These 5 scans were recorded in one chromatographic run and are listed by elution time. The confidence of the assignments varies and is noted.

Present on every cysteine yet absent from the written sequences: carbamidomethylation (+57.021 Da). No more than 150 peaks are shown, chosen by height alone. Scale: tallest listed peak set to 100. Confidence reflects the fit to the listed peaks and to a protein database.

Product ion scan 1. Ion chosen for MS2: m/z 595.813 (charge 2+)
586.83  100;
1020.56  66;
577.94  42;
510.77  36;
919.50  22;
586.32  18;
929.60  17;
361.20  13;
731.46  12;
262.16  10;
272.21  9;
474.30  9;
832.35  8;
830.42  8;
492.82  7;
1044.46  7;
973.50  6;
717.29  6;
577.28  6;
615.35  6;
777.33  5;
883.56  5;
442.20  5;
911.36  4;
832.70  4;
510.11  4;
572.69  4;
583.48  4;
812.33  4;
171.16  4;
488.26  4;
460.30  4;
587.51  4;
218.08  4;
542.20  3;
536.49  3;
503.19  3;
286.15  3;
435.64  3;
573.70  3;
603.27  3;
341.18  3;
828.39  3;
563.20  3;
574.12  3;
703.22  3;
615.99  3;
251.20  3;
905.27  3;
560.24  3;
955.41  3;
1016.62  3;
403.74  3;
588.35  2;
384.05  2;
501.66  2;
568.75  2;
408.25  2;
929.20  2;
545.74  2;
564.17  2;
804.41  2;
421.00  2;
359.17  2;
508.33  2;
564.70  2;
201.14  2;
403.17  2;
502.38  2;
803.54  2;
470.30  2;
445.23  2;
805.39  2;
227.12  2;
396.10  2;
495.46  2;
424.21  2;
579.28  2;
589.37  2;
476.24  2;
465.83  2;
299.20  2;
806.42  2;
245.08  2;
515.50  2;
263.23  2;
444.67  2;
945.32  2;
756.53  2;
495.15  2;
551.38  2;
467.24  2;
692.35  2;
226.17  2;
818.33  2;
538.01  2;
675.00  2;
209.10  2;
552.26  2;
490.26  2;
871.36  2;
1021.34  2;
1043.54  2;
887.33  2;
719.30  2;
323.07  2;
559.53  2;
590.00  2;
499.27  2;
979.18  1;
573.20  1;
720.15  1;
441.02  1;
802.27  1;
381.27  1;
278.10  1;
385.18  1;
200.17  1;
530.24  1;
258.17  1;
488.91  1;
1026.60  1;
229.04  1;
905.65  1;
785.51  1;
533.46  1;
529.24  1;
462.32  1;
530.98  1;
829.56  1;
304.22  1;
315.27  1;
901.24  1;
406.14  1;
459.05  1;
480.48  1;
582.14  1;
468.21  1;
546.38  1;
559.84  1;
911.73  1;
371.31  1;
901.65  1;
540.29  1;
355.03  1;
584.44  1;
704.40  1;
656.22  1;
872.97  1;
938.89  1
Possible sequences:
- AVTSTQELVDK [99%]
Cleavages seen: 9 of 10
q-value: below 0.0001
Precursor neutral mass: 1189.611 Da
Stretches of unproven order: A1-V2
Fragment assignments: b(2) = 171.16 | y(2) = 262.16 | b(3) = 272.21 | b(4)-H2O = 341.18 | b(4) = 359.17 | y(3) = 361.20 | b(5)-H2O = 442.20 | b(5) = 460.30 | y(4) = 474.30 | y(9)^2 = 510.77 | y(5)-NH3 = 586.32 | parent-H2O^2 = 586.83 | b(6) = 588.35 | y(5) = 603.27 | b(7) = 717.29 | y(6) = 731.46 | b(8) = 830.42 | y(8) = 919.50 | b(9) = 929.60 | y(9) = 1020.56 | b(10) = 1044.46

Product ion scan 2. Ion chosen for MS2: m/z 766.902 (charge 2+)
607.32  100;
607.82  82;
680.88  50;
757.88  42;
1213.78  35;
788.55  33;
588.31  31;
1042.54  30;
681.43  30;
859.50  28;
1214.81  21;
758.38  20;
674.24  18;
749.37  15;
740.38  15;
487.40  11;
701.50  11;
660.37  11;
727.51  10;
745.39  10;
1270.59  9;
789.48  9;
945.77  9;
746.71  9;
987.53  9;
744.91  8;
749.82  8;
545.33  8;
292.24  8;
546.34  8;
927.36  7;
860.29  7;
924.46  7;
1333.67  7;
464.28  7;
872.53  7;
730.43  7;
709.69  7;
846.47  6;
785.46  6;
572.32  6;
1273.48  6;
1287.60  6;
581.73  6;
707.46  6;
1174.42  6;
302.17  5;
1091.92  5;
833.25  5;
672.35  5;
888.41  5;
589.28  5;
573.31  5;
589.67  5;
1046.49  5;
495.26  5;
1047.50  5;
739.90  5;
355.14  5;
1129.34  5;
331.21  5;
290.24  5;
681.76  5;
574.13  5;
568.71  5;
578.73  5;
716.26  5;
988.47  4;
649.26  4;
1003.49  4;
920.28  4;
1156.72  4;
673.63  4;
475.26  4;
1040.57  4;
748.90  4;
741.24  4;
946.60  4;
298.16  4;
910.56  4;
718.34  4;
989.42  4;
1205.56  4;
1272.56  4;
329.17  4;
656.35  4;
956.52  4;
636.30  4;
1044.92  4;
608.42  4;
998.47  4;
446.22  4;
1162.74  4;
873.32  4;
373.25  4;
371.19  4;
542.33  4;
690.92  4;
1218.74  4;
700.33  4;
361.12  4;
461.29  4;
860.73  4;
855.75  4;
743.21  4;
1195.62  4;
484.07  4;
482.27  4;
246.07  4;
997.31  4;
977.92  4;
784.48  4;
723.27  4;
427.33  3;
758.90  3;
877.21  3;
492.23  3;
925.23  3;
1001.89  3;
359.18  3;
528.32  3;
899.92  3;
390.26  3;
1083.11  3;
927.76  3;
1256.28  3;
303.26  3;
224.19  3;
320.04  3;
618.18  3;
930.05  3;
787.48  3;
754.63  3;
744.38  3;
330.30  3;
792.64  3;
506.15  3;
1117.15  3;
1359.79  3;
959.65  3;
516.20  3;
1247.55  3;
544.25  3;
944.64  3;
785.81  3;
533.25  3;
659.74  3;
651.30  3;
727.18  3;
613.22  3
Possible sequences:
- ATFPEQASITQLAR [99%]
Cleavages seen: 8 of 13
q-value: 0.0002
Precursor neutral mass: 1531.789 Da
Stretches of unproven order: A1-T2, P4-E5, Q11-R14
Fragment assignments: a(3) = 292.24 | b(3)-H2O = 302.17 | y(4) = 487.40 | b(5)-H2O = 528.32 | y(5) = 588.31 | y(5) iso1 = 589.28 | y(11)^2 = 607.32 | b(6)-H2O = 656.35 | b(6) = 674.24 | y(12)^2 = 680.88 | y(6) = 701.50 | b(7)-H2O = 727.51 | b(7) = 745.39 | parent-H2O^2 = 757.88 | y(7) = 788.55 | y(7) iso1 = 789.48 | y(8) = 859.50 | y(9) = 987.53 | y(9) iso1 = 988.47 | b(10) = 1046.49 | y(11) = 1213.78 | y(11) iso1 = 1214.81 | b(12)-NH3 = 1270.59

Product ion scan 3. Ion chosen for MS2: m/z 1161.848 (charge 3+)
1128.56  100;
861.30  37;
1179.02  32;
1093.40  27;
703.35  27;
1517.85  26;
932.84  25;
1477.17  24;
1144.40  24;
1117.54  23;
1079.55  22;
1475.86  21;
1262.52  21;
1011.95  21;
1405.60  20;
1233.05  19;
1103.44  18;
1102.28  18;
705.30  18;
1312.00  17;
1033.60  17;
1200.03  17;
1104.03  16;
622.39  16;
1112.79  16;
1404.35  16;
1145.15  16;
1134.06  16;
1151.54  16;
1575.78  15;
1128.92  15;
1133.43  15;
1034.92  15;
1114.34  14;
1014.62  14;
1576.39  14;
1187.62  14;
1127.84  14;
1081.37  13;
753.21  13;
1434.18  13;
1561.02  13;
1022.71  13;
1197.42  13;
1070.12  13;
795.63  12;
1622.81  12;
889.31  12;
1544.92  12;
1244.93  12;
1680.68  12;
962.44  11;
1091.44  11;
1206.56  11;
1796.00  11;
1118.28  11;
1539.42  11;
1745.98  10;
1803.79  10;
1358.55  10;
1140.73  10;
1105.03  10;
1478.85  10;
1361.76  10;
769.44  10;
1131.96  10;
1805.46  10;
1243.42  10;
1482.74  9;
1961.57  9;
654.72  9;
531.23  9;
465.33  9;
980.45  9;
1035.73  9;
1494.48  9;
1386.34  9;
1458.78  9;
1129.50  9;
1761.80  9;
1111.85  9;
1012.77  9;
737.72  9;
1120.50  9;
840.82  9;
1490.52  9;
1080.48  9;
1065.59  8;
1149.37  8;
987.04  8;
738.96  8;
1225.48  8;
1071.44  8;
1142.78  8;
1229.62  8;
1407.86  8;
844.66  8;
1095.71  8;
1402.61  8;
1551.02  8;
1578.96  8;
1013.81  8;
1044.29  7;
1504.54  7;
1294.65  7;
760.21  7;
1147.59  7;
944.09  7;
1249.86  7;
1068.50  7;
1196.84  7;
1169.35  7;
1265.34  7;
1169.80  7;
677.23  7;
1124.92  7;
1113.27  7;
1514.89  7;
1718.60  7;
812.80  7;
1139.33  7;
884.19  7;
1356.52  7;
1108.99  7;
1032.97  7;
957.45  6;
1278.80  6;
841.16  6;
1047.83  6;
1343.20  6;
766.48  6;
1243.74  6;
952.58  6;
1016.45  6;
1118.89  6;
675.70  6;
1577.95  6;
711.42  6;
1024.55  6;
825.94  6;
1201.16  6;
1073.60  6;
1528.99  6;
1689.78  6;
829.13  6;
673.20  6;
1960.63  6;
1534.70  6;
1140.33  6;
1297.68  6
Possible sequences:
- MGM[Oxidation]DLLREEDAQQFDGESDATPAVSKDPVSASA [65%]
- M[Oxidation]GMDLLREEDAQQFDGESDATPAVSKDPVSASA [25%]
The peaks do not settle the modification site.
Precursor neutral mass: 3482.522 Da
Fragment assignments, taking the likeliest candidate: y(6) = 531.23 | b(6) = 677.23 | b(12)^2 = 703.35 | b(14)^2 = 840.82 | y(9) = 861.30 | b(8) = 962.44 | b(18)^2 = 1034.92 | b(9) = 1091.44 | y(22)^2 = 1104.03 | y(12) = 1128.56 | y(24)^2 = 1197.42 | b(10) = 1206.56 | y(13) = 1229.62 | b(23)^2 = 1262.52 | b(24)^2 = 1312.00 | y(27)^2 = 1404.35 | b(12) = 1405.60 | b(27)^2 = 1477.17 | b(14) = 1680.68 | y(19) = 1803.79

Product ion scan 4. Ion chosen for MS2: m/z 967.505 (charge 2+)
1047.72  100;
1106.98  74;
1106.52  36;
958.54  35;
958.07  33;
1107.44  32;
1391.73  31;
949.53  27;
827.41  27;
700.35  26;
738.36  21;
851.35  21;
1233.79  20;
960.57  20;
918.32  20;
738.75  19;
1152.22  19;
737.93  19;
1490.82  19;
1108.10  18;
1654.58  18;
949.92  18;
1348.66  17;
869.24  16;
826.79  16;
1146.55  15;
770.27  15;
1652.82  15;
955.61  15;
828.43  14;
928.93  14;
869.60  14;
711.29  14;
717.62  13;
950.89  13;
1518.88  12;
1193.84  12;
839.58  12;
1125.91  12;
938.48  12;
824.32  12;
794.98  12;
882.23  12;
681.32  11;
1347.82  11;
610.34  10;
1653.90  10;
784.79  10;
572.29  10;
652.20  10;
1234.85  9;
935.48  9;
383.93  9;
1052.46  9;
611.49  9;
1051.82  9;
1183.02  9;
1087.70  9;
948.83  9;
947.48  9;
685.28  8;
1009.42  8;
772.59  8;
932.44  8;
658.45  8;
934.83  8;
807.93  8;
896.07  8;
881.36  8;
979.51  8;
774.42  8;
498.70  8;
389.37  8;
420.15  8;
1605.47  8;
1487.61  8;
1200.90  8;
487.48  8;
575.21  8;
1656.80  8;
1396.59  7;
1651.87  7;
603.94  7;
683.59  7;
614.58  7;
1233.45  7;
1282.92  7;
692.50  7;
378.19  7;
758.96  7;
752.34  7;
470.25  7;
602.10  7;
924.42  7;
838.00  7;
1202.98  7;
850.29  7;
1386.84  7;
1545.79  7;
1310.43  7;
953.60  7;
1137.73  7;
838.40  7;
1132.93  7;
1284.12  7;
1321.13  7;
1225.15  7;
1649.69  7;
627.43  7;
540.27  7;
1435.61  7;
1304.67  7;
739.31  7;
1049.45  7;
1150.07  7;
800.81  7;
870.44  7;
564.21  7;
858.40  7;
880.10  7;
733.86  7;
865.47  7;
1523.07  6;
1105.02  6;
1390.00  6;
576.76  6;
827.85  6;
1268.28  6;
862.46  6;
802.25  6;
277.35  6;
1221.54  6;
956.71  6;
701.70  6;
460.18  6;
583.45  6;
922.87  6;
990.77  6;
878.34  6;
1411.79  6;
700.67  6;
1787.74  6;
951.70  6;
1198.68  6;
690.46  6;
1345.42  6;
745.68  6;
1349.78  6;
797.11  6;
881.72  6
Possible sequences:
- SDGAIVSASVSPYPTILEK [99%]
Cleavages seen: 9 of 18
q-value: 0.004
Precursor neutral mass: 1932.995 Da
Stretches of unproven order: S1-I5, P12-Y13, P14-I16, L17-K19
Fragment assignments: y(3) = 389.37 | y(6) = 700.35 | b(9)-H2O = 770.27 | b(10)-H2O = 869.60 | b(10)-H2O iso1 = 870.44 | parent-H2O^2 = 958.54 | y(8) = 960.57 | y(9) = 1047.72 | y(10) = 1146.55 | y(11) = 1233.79 | y(11) iso1 = 1234.85 | y(12) = 1304.67 | y(13) = 1391.73 | y(14) = 1490.82 | b(16) = 1545.79

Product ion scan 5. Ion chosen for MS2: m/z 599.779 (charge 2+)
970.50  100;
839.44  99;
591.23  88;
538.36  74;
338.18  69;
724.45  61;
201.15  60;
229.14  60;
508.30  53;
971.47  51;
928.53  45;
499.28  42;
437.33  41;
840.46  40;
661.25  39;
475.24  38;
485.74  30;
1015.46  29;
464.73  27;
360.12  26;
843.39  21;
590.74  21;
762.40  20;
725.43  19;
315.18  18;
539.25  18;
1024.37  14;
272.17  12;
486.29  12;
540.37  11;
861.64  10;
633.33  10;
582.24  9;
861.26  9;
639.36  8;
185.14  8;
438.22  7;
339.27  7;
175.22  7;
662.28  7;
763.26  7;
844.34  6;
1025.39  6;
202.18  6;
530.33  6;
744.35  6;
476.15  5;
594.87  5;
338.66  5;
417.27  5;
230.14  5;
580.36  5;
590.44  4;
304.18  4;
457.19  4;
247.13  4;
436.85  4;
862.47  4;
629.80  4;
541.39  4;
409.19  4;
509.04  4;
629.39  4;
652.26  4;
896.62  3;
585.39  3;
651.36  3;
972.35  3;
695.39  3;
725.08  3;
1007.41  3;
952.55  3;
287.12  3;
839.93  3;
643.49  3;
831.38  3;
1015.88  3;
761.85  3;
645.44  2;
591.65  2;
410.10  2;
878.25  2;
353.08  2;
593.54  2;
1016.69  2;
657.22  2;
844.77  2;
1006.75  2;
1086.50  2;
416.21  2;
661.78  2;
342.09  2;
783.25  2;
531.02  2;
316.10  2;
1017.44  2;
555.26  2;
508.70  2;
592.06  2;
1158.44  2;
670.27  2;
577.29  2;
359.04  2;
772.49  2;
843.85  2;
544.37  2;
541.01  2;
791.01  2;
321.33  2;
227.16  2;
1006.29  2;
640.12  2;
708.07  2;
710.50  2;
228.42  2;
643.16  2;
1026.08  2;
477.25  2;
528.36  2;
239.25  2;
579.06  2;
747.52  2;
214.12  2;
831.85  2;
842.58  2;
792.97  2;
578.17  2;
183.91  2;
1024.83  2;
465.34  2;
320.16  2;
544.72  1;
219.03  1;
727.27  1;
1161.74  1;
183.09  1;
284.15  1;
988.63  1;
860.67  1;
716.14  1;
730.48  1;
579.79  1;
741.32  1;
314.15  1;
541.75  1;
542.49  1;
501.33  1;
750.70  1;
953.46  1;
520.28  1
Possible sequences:
- DLMDWTVYR [99%]
Cleavages seen: 7 of 8
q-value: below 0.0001
Precursor neutral mass: 1197.543 Da
Stretches of unproven order: D1-L2
Fragment assignments: y(1) = 175.22 | a(2) = 201.15 | b(2) = 229.14 | y(2) = 338.18 | b(3) = 360.12 | y(3) = 437.33 | y(3) iso1 = 438.22 | b(4)-H2O = 457.19 | b(4) = 475.24 | b(4) iso1 = 476.15 | y(7)^2 = 485.74 | y(4) = 538.36 | y(4) iso1 = 539.25 | parent-H2O^2 = 591.23 | a(5) = 633.33 | b(5) = 661.25 | y(5) = 724.45 | b(6)-H2O = 744.35 | b(6) = 762.40 | b(6) iso1 = 763.26 | y(6) = 839.44 | b(7)-H2O = 843.39 | y(7)-H2O = 952.55 | y(7) = 970.50 | y(7) iso1 = 971.47 | b(8) = 1024.37

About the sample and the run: Organism(s): Prymnesium parvum. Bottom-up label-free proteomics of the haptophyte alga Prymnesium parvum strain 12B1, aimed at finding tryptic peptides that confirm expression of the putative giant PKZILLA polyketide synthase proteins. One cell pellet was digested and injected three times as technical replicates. Peptides were generated by digestion with trypsin. Spectra were acquired by CID fragmentation; the instrument was Orbitrap Fusion. Fragments were measured at unit resolution, so match them within 0.5 m/z.